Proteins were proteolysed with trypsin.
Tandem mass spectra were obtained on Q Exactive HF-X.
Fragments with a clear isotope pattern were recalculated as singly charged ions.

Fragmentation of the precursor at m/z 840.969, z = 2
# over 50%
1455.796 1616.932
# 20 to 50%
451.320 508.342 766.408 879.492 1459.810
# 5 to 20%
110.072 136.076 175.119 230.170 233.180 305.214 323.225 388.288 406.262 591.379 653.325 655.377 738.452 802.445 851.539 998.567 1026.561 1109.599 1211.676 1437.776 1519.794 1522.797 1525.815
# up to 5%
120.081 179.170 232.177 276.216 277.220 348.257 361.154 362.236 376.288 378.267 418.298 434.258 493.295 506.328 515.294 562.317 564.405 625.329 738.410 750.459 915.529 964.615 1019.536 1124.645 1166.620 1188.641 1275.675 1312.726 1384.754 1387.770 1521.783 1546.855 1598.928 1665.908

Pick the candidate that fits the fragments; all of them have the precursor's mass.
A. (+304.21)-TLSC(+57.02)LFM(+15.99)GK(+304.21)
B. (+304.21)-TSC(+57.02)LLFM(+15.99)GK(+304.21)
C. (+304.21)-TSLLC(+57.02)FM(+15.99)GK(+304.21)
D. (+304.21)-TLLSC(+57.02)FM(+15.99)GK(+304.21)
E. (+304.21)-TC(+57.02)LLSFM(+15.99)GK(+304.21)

Best fit: B
The number of matched b and y ions is 10 for A, 13 for B, 10 for C, 8 for D and 8 for E.

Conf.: confident, 99%
Assignments: b5 (879.492) | b4 (766.408) | y1 (451.320) | y2 (508.342) | b6 (1026.561) | y3-64 (591.379) | y4-64 (738.452) | a6 (998.567) | intact tag (305.214) | b1 (406.262) | b3 (653.325) | b7-64 (1109.599) | y4 (802.445) | y8-64 (1211.676) | y3 (655.377) | a4 (738.410) | y5 (915.529) | y6-64 (964.615) | b2 (493.295) | a3 (625.329) | immonium F (120.081) | y8 (1275.675) | a1 (378.267) | int SC(+57.02)L (361.154) | y7-64 (1124.645) | b8-64 (1166.620) | y7 (1188.641)